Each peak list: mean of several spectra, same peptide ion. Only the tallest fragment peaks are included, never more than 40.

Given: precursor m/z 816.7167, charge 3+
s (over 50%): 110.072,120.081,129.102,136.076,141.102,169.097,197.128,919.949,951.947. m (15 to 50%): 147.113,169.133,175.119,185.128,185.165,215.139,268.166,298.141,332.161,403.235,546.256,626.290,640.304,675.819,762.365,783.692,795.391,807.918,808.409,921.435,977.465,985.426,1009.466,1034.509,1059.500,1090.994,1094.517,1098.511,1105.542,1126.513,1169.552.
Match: VPAYDPEAVAEHAIGMM[Oxidation]M[Oxidation]TLNR
Assignment confidence: 0.35
Other contenders: VPAYDPEAVAEHAIGM[Oxidation]M[Oxidation]MTLNR (0.25); VPAYDPEAVAEHAIGM[Oxidation]MM[Oxidation]TLNR (0.25)
These differ only in where the modification sits.
Taxon: Escherichia coli
Peak identities under the best match:
| m/z | ion |
|---|---|
| 110.072 | imm. H |
| 136.076 | imm. Y |
| 141.102 | int(PA-CO) |
| 169.097 | int(PA) |
| 169.133 | a2 |
| 175.119 | y1 |
| 185.128 | int(AI) |
| 197.128 | b2 |
| 215.139 | int(TL) |
| 268.166 | b3 |
| 298.141 | int(PEA) |
| 332.161 | int(PAY) |
| 546.256 | b5 |
| 640.304 | b12++ |
| 675.819 | b13++ |
| 783.692 | y21+++ |
| 795.391 | precursor-CH4SO+++ |
| 919.949 | y17-CH4SO++ |
| 921.435 | y8-CH4SO |
| 951.947 | y17++ |
| 977.465 | y18-CH4SO++ |
| 985.426 | y8 |
| 1009.466 | y18++ |
| 1034.509 | y9-CH4SO |
| 1090.994 | y19++ |
| 1094.517 | y20-CH4SO++ |
| 1098.511 | y9 |
| 1105.542 | y10-CH4SO |
| 1126.513 | y20++ |
| 1169.552 | y10 |

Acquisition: Source organism: Escherichia coli. Fragmentation type: HCD.